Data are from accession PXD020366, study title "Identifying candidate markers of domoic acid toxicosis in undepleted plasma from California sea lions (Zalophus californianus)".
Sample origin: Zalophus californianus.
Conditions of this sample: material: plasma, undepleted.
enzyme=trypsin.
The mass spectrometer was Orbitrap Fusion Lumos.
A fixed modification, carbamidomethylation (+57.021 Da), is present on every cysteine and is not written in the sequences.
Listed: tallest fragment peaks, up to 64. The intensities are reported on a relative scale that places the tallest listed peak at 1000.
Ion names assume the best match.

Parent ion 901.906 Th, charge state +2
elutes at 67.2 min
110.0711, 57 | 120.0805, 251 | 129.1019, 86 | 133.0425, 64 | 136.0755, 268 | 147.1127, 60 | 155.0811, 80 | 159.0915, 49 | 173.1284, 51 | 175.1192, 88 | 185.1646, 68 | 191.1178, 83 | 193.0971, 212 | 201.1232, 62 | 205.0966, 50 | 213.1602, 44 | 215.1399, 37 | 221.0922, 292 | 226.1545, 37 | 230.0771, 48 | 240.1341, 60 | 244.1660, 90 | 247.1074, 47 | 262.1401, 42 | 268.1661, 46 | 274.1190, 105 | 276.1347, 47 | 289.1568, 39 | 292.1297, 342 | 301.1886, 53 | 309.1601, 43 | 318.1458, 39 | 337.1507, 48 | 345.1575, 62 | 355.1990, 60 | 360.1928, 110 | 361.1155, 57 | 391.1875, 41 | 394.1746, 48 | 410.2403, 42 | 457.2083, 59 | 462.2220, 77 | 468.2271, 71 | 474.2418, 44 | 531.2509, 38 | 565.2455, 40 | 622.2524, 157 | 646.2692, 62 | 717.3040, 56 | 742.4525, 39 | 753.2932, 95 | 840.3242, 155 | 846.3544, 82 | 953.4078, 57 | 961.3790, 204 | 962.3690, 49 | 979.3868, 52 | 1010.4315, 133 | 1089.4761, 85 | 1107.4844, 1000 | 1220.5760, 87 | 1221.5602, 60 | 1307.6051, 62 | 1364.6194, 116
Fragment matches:
147.1127	y1 +K
262.1401	y2 +D
391.1875	y3 +E
462.2220	y4 +A
622.2524	y5 +C
753.2932	y6 +M
840.3242	y7 +S
953.4078	y8 +L
1010.4315	y9 +G
1107.4844	y10 +P
1220.5760	y11 +L
1307.6051	y12 +S
1364.6194	y13 +G
221.0922	b2 +GY
292.1297	b3 +A
129.1019	y1-H2O
1089.4761	y10-H2O
274.1190	b3-H2O
565.2455	b6-H2O
193.0971	a2
155.0811	int. PG
173.1284	int. SL-CO
201.1232	int. SL
205.0966	int. FG
268.1661	int. LPG
276.1347	int. AFG
355.1990	int. GSLP
646.2692	int. PGLSMC
120.0805	imm F
133.0425	imm C(cam)
136.0755	imm Y
Suggested sequence: GYAFGSLPGLSMCAEDK - 0.99
Modified residues: only the fixed ones
Chemical formula: C78H119N19O26S2
Monoisotopic mass: 1801.8015 Da
Matched intensity: 68%
Neutral mass: 1801.797 Da
Termini: one end was not made by the enzyme
Order not fixed by the main ion series: G1-Y2